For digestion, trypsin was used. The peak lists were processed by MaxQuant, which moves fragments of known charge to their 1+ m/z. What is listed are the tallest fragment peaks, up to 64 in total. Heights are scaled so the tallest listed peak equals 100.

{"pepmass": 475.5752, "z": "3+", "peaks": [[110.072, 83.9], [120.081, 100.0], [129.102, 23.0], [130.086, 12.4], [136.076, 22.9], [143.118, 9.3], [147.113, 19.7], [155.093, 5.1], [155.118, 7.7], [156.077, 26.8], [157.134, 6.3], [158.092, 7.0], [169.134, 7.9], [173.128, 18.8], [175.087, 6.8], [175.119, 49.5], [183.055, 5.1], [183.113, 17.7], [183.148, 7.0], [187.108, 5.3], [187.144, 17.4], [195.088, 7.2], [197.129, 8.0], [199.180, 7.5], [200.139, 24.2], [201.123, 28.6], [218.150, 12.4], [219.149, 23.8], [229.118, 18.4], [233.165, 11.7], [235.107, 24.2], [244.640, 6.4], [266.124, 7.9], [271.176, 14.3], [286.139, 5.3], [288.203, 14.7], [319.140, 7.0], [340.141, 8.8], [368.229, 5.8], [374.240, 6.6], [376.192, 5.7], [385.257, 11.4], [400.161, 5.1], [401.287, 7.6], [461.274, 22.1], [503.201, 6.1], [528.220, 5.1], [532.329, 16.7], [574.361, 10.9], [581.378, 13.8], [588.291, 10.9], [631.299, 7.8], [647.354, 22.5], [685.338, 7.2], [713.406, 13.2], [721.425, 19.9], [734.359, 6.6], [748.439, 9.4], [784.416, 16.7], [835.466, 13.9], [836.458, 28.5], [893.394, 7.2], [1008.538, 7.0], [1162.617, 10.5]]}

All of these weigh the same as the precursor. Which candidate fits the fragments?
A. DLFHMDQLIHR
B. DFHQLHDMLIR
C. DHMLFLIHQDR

Answer: B, DFHQLHDMLIR. The number of matched b and y ions is 3 for A, 10 for B and 1 for C.

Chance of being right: 99%
Peak identities:
110.072: imm. H
120.081: imm. F
158.092: y1-NH3
175.119: y1
235.107: a2
271.176: y2-NH3
288.203: y2
400.161: b3
401.287: y3
528.220: b4
532.329: y4
647.354: y5
784.416: y6
893.394: b7
1008.538: y8-NH3
1162.617: y9